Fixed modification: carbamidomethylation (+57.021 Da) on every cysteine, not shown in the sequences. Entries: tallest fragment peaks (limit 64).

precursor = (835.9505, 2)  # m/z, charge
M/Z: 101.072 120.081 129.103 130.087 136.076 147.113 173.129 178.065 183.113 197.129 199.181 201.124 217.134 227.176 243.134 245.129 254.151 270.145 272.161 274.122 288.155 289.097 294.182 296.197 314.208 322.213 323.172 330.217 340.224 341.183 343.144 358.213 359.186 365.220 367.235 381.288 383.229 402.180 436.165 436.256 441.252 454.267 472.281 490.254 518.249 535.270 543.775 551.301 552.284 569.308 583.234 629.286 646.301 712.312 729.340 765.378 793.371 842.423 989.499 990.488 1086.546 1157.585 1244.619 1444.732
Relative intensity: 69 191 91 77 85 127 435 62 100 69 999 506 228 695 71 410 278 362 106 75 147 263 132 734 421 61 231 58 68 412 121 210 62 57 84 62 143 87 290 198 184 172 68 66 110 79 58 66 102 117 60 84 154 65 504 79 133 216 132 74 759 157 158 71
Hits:
  ILSLSAPFICQFFK | 0.99
PTMs: only the fixed ones; Molecular formula: C81H123N17O19S; Monoisotopic mass: 1669.8902 Da; Error: -2.2 ppm; Cleavages seen: 12 of 13; Taxon: Neurospora crassa; Specificity: one end was not made by the enzyme; Order not shown by the fragments: none
Assigned peaks: {"imm(Q)": 101.07, "imm(F)": 120.08, "y(1)-H2O+": 129.10, "y(1)-NH3+": 130.09, "y(1)+": 147.11, "int LS-CO": 173.13, "int LS-H2O": 183.11, "a(2)+": 199.18, "int LS": 201.12, "int PF-CO": 217.13, "b(2)+": 227.18, "int PF": 245.13, "int LSA-H2O": 254.15, "int SLS-H2O": 270.15, "int LSA": 272.16, "int IC": 274.12, "int SLS": 288.16, "int CQ": 289.10, "y(2)+": 294.18, "b(3)-H2O+": 296.20, "b(3)+": 314.21, "int PFI": 358.21, "int ICQ": 402.18, "int CQF": 436.17, "y(3)+": 441.25, "y(8)++": 543.78, "y(4)-H2O+": 551.30, "y(4)-NH3+": 552.28, "y(4)+": 569.31, "int CQFF": 583.23, "int PFICQ": 646.30, "y(5)-NH3+": 712.31, "y(5)+": 729.34, "int PFICQF": 793.37, "y(6)+": 842.42, "y(7)+": 989.50, "y(8)+": 1086.55, "y(9)+": 1157.59, "y(10)+": 1244.62, "y(12)+": 1444.73}

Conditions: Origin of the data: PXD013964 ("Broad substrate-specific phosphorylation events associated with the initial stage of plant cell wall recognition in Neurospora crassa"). This one is from Neurospora crassa. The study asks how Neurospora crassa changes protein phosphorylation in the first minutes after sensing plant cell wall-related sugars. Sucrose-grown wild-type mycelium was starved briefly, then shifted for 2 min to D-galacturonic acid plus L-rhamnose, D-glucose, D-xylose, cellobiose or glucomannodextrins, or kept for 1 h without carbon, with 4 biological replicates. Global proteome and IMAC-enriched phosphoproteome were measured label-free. Recorded for this sample: strain: FGSC 2489; genotype: wild type; medium: Vogel's salts, pre-grown on 2% sucrose; treatment: cellobiose; dose: 0.5%; time: 2 minute. Protease: trypsin. For these measurements the instrument was Q Exactive.